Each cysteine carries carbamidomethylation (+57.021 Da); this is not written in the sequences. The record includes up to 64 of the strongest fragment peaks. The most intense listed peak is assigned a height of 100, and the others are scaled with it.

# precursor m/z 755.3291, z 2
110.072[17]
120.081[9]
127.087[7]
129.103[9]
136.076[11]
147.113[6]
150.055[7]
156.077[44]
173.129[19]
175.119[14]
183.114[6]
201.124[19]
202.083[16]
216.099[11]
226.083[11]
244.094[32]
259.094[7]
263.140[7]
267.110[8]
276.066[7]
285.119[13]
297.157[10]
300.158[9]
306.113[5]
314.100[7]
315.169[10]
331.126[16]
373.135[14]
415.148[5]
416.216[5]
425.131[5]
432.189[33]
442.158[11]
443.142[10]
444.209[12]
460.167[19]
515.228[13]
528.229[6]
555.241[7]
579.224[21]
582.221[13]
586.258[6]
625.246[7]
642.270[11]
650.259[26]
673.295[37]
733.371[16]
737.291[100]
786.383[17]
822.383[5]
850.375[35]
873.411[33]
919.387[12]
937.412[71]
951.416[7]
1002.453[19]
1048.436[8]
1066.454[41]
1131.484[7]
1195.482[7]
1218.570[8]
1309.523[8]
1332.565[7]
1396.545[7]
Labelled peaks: 110.072 imm H, 120.081 imm F, 156.077 y1, 173.129 a2, 183.114 b2-H2O, 201.124 b2, 202.083 internal-SN, 216.099 internal-NE-CO, 226.083 internal-NE-H2O, 244.094 internal-NE, 259.094 internal-EE, 267.110 y2-H2O, 285.119 y2, 297.157 b3-H2O, 306.113 internal-SAM[+15.9949], 315.169 b3, 331.126 internal-SNE, 373.135 internal-NEE, 416.216 a4, 432.189 y3, 444.209 b4, 460.167 internal-SNEE, 515.228 y4-CH4SO, 555.241 b5-H2O, 579.224 y4, 586.258 y5-CH4SO, 642.270 b6-H2O, 650.259 y5, 673.295 y6-CH4SO, 737.291 y6, 786.383 y7-CH4SO, 850.375 y7, 873.411 y8-CH4SO, 919.387 y8-H2O, 937.412 y8, 1002.453 y9-CH4SO, 1048.436 y9-H2O, 1066.454 y9, 1195.482 y10, 1309.523 y11, 1332.565 y12-CH4SO
Hits:
#1 ISNEESISAM[+15.9949]FEH (firm)
Precursor mass error: -1.1 ppm
Matched intensity: 81%
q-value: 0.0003
Source protein: Ribose-phosphate pyrophosphokinase (prs, A0A0P8J226)
Protein's organism: Enterobacter cloacae
Precursor neutral mass: 1508.644 Da
Residues whose order the peaks leave open: I1-S2

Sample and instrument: The analysed material came from Enterobacter cloacae. Sample conditions: strain: ATCC 23355; material: cell lysate; extract: streptavidin enrichment of click-labelled proteins. Protein cleavage by trypsin. The instrument was Q Exactive Plus. Multiply charged fragments may be listed at their singly charged m/z, since the data were charge-deconvoluted.